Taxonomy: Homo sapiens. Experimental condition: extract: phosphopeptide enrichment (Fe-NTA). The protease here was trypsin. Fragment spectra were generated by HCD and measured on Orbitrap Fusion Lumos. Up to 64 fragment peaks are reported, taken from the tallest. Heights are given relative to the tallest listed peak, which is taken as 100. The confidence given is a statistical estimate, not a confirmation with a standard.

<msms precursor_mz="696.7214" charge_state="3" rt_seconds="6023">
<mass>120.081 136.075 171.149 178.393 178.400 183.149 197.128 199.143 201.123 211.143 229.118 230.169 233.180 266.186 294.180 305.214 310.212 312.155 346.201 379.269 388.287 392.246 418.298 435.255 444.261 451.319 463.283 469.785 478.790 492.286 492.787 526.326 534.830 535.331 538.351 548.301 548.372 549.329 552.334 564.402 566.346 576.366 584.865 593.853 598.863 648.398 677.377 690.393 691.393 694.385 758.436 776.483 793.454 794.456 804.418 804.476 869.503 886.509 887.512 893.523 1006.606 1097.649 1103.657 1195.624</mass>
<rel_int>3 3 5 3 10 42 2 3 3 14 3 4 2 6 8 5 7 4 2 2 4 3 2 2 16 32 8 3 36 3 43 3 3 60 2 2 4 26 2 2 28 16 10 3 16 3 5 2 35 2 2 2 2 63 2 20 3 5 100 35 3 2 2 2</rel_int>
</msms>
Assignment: (+304.21)-SAIDLT(+79.97)PIVVEDK(+304.21)
Probability: 99%
Could also be: nothing close
Modified residues: a TMTpro tag on the N-terminus, phosphorylation on T6 and a TMTpro tag on K13; Monoisotopic mass: 2087.1412 Da; Precursor error: +0.5 ppm; Intensity explained: 60%; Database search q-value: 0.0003; Protein: Chromodomain-helicase-DNA-binding protein 4 (CHD4, Q14839); Taxon: Homo sapiens; Neutral mass: 2087.142 Da; Order not fixed by the main ion series: V10-E11
Peak assignments: y1 = 451.319 | y2 = 566.346 | y4 = 794.456 | y5 = 893.523 | y6 = 1006.606 | y7 = 1103.657 | y7²⁺ = 552.334 | b1 = 392.246 | b2 = 463.283 | b3 = 576.366 | b4 = 691.393 | b5 = 804.476 | b8 = 1195.624 | y3-H2O = 677.377 | y8-H3PO4²⁺ = 593.853 | b6-H3PO4 = 887.512 | b8-H3PO4 = 1097.649 | a3 = 548.372 | a5 = 776.483 | int VV-CO = 171.149 | int PI-CO = 183.149 | int VV = 199.143 | int ID-CO = 201.123 | int PI = 211.143 | int ID = 229.118 | int PIV = 310.212 | whole tag = 305.214